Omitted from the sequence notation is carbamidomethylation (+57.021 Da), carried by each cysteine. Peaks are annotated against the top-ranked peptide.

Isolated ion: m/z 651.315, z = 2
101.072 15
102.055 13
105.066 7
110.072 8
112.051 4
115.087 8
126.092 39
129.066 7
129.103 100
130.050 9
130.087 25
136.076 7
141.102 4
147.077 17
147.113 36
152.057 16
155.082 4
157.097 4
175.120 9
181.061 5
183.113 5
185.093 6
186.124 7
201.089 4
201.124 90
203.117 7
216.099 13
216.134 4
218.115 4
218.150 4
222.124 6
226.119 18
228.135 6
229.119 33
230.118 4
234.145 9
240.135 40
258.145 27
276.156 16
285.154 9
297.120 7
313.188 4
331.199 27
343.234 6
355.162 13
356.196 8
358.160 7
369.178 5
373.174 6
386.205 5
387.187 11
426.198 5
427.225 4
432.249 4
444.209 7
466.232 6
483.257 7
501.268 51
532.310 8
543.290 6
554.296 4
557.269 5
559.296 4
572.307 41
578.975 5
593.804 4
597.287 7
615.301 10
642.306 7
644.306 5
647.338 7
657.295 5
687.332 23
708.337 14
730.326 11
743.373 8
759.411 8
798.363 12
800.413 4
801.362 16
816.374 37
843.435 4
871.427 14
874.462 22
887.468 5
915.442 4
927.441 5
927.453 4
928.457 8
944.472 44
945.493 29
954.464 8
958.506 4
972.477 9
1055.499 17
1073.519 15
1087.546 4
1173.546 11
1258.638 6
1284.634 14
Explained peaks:
129.103 y1-18
201.124 a2
501.268 y4
944.472 y8
572.307 y5
816.374 y7
147.113 y1
229.119 b2
258.145 y2-18
130.087 y1-17
687.332 y6
226.119 PQ internal
1055.499 y9-18
276.156 y2
801.362 b7
1073.519 y9
101.072 imm(Q)
355.162 PQE internal
102.055 imm(E)
798.363 y7-18
387.187 y3-17
730.326 b6
615.301 b5
597.287 b5-18
483.257 y4-18
444.209 KEDA internal
358.160 b3
642.306 p-18^2
373.174 KED internal
927.441 y8-17
426.198 APQE internal
386.205 y3-18
593.804 y10^2
554.296 y5-18
Potential peptides:
1. DLEKEDAPQEK, 0.99
Elemental formula: C54H88N14O23
Calculated mass: 1300.6147 Da
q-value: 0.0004
Source protein: Uncharacterized protein KIAA1671 (KIAA1671, Q9BY89)
Protein positions: 1470-1480
Neutral mass: 1300.615 Da

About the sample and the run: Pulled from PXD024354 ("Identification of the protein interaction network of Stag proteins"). Organism: Homo sapiens. Conditions of this sample: strain: HCT116 RAD21-mAID-mClover OsTIR1; material: chromatin-bound protein immunoprecipitate. The protease here was trypsin. Instrument of acquisition: Q Exactive. Charge deconvolution was applied to those fragments whose charge was readable.